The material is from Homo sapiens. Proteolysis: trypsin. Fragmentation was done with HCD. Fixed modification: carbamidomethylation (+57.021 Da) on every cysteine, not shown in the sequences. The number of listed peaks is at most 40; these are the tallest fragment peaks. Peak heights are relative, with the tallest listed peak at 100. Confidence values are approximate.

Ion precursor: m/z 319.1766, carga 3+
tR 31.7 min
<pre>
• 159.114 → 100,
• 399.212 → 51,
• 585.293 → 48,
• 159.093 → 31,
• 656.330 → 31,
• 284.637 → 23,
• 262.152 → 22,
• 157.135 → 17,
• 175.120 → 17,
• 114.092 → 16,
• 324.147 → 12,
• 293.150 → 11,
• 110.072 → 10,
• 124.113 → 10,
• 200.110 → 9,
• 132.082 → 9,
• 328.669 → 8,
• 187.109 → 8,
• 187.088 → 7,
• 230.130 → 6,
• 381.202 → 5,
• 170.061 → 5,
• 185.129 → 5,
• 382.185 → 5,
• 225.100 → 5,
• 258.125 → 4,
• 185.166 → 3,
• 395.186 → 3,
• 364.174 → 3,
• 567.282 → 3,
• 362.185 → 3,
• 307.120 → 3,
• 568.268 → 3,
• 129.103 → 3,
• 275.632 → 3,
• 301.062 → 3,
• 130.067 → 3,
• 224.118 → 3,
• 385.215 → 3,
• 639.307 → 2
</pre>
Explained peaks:
- 175.12: y1 +R
- 262.15: y2 +S
- 399.21: y3 +H
- 200.11: y3++
- 585.29: y4 +W
- 293.15: y4++
- 656.33: y5 +A
- 328.67: y5++
- 385.22: y6++ +L
- 187.11: b2 +SV
- 381.20: y3-H2O
- 382.19: y3-NH3
- 567.28: y4-H2O
- 568.27: y4-NH3
- 284.64: y4-NH3++
- 639.31: y5-NH3
- 159.11: a2
- 157.14: LA-CO internal
- 185.13: LA internal
- 225.10: HS internal
- 230.13: AW-CO internal
- 258.13: AW internal
- 324.15: WH internal
- 395.19: AWH internal
- 110.07: H immonium
- 159.09: W immonium
Top candidate: SVLAWHSR
Assignment confidence: 0.99
PTMs: none; Molecular formula: C43H66N14O11; Calculated mass: 954.5035 Da; Precursor mass error: +4.6 ppm; Backbone bonds with an ion: 6 of 7; Protein match: NAD-capped RNA hydrolase NUDT12 (NUDT12, Q9BQG2); Position in protein: 273-280; Order not shown by the fragments: S1-V2